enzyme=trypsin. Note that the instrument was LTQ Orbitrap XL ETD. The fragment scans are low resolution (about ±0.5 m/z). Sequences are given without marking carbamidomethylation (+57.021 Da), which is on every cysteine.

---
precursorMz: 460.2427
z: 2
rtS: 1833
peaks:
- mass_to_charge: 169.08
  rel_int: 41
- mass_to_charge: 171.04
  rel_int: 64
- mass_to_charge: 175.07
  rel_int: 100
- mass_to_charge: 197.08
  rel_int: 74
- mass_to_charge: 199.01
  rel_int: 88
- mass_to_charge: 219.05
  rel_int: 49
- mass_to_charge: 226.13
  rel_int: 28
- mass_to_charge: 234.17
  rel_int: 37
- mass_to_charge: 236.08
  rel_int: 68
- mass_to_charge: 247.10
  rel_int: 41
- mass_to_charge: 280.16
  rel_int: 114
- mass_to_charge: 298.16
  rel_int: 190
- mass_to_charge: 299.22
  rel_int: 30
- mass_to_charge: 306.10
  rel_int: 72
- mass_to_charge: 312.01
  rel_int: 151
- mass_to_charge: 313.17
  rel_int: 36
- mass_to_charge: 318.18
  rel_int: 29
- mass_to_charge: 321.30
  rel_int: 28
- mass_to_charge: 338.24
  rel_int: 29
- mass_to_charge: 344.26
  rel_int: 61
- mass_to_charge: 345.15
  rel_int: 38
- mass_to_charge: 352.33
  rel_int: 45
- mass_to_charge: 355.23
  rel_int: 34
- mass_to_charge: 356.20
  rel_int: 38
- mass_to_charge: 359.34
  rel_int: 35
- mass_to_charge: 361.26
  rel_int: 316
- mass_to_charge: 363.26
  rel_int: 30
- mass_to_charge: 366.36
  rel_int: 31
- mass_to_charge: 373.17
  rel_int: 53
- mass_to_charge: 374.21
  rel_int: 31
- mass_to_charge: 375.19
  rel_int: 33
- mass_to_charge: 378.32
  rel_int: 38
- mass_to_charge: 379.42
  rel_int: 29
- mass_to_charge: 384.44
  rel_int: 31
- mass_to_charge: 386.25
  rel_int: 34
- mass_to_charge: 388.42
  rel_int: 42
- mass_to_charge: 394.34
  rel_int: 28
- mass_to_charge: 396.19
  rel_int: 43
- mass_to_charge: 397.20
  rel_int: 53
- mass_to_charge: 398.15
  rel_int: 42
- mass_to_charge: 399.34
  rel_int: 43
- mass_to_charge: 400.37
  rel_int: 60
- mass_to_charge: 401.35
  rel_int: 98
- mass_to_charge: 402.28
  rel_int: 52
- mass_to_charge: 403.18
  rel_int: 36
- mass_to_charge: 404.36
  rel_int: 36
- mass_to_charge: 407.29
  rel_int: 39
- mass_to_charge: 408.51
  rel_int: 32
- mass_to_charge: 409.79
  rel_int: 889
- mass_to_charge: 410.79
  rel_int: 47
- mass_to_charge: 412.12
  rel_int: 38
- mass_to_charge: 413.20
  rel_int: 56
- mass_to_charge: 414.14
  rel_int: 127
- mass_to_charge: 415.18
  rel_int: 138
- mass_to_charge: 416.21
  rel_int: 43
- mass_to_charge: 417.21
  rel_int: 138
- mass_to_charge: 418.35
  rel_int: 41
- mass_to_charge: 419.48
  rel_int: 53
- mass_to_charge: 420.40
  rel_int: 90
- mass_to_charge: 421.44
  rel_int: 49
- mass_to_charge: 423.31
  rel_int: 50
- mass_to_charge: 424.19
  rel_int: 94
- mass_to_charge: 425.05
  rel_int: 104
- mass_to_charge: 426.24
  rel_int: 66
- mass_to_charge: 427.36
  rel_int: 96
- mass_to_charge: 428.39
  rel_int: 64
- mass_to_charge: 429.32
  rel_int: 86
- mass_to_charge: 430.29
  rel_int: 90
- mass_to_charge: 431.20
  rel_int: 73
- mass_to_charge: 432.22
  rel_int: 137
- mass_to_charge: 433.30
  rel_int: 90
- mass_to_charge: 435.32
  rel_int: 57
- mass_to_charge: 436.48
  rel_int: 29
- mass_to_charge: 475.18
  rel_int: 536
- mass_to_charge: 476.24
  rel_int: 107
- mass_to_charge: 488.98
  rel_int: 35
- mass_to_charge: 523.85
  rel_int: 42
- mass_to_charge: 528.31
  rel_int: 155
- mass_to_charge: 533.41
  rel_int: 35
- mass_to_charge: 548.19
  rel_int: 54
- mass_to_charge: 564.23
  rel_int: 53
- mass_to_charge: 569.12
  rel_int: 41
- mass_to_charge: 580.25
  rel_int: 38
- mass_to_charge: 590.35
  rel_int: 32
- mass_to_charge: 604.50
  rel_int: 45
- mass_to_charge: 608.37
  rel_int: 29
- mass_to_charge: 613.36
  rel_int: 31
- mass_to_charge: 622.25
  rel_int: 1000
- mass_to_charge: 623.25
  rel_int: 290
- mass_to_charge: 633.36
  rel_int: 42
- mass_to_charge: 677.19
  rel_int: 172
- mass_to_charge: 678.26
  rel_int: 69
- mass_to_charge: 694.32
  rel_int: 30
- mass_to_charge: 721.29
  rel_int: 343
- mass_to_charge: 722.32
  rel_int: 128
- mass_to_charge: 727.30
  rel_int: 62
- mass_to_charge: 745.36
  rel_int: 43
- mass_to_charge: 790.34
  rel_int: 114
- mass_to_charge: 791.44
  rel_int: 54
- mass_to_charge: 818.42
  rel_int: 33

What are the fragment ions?
175.07 is y(1) +R | 475.18 is y(3) +YH | 622.25 is y(4) +F | 721.29 is y(5) +V | 361.26 is y(5)++ | 818.42 is y(6) +P | 409.79 is y(6)++ | 199.01 is b(2) +TP | 298.16 is b(3) +V | 745.36 is b(6) +FYH | 280.16 is b(3)-H2O | 727.30 is b(6)-H2O | 171.04 is a(2) | 417.21 is a(4) | 312.01 is y(2) or y(4)++ | 476.24 is y(3) iso1 | 623.25 is y(4) iso1 | 722.32 is y(5) iso1

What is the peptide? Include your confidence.
* TPVFYHR, 0.99

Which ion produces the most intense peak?
m/z 622.25 is y(4): the last 4 residues (FYHR), charge 1+.